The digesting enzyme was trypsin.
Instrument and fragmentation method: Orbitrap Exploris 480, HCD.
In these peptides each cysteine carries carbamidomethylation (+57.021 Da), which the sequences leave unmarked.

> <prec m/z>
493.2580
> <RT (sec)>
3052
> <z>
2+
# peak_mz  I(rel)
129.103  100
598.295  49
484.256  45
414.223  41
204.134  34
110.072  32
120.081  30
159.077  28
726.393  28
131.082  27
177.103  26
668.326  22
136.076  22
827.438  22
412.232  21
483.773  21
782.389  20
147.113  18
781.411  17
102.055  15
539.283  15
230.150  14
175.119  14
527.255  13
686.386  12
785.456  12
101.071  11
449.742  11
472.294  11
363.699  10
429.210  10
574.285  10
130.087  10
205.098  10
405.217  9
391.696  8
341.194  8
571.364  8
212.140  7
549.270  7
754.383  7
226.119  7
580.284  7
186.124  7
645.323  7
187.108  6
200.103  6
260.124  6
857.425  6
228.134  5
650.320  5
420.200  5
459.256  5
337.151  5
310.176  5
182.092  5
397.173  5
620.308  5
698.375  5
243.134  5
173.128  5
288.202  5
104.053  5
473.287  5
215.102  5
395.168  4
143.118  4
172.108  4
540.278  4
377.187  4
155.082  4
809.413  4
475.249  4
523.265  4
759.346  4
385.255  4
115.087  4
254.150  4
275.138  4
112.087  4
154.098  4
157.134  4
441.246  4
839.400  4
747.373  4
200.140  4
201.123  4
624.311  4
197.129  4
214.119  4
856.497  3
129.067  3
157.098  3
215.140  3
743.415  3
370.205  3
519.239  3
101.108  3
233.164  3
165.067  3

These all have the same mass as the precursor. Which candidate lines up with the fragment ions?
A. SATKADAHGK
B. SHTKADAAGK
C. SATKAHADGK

SATKADAHGK, listed as A.

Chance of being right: 99%
Peak identities: immonium K at 101.108, immonium H at 110.072, y1-H2O at 129.103, y1-NH3 at 130.087, a2 at 131.082, y1 at 147.113, b2 at 159.077, y2-H2O at 186.124, y2-NH3 at 187.108, int. KA at 200.140, y2 at 204.134, int. TK-H2O at 212.140, int. TK at 230.150, b3 at 260.124, y3 at 341.194, y7++ at 363.699, b4-H2O at 370.205, b8++ at 391.696, int. ADAH at 395.168, y8-H2O++ at 405.217, y4 at 412.232, y8++ at 414.223, b9++ at 420.200, b5-H2O at 441.246, y9++ at 449.742, b5 at 459.256, precursor-H2O++ at 484.256, y5 at 527.255, b6 at 574.285, y6-H2O at 580.284, y6 at 598.295, b7 at 645.323, y7 at 726.393, a8 at 754.383, b8 at 782.389, y8 at 827.438, b9 at 839.400